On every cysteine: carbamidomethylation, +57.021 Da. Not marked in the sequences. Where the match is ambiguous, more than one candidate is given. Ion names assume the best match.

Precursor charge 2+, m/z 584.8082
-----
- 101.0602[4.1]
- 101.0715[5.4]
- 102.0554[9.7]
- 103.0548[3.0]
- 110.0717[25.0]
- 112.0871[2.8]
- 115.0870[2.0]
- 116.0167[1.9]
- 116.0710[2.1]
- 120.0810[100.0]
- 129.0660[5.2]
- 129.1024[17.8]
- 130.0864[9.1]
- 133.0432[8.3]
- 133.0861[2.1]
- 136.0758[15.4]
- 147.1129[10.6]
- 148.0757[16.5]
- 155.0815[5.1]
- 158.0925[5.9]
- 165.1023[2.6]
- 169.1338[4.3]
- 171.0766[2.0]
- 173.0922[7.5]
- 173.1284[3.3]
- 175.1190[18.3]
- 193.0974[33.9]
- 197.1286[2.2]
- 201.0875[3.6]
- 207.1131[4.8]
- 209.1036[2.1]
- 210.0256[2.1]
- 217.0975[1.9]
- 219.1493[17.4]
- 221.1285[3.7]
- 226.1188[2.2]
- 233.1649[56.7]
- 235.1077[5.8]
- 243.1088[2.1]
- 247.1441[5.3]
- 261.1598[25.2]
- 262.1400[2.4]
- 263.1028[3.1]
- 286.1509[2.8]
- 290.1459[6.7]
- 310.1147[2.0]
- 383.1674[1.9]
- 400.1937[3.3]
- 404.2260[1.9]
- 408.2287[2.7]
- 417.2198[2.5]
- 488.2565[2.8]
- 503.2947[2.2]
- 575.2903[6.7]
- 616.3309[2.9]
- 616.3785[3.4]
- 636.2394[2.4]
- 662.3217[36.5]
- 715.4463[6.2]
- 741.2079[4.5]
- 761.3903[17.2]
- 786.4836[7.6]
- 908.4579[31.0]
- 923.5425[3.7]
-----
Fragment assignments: y1+ = 175.12 | y3+ = 417.22 | y4+ = 488.26 | y5+ = 575.29 | y6+ = 662.32 | y7+ = 761.39 | y8+ = 908.46 | b2+ = 261.16 | b3+ = 408.23 | y1-NH3+ = 158.09 | y2-NH3+ = 286.15 | y3-NH3+ = 400.19 | a2+ = 233.16 | internal FV-CO = 219.15 | internal NQ = 243.11 | internal FV = 247.14 | immonium Q = 101.07 | immonium R-NH3 = 112.09 | immonium F = 120.08
Proposed sequence: FIFVSSANQR
Conf.: 0.99
Also possible: none found
Elemental formula: C53H81N15O15 | Mass error: -1.5 ppm | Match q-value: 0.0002 | Neutral mass: 1167.602 Da

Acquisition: Sample origin: Rattus norvegicus. The enzyme used for digestion was trypsin.